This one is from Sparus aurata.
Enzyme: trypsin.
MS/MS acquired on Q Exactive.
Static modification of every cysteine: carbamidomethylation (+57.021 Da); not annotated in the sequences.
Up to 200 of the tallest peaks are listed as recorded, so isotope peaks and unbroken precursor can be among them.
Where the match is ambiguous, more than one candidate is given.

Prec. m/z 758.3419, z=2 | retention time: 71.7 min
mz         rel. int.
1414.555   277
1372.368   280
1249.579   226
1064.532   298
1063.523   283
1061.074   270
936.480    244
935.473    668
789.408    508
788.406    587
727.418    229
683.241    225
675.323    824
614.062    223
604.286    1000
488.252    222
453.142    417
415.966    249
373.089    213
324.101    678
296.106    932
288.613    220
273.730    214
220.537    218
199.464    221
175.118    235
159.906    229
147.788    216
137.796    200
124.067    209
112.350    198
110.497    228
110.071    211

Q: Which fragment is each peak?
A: 175.118 (y1 +R), 604.286 (y5), 675.323 (y6 +A), 788.406 (y7 +L), 935.473 (y8 +F), 1063.523 (y9 +Q), 324.101 (b2 +CY), 453.142 (b3 +E), 296.106 (a2), 789.408 (y7 iso1), 936.480 (y8 iso1), 1064.532 (y9 iso1)

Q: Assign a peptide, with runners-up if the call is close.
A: CYEQFLAPTCAR
Reliability: very high, 99%

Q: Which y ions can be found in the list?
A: y1, y5, y6, y7, y8 and y9.

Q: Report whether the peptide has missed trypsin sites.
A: Missed sites: 0.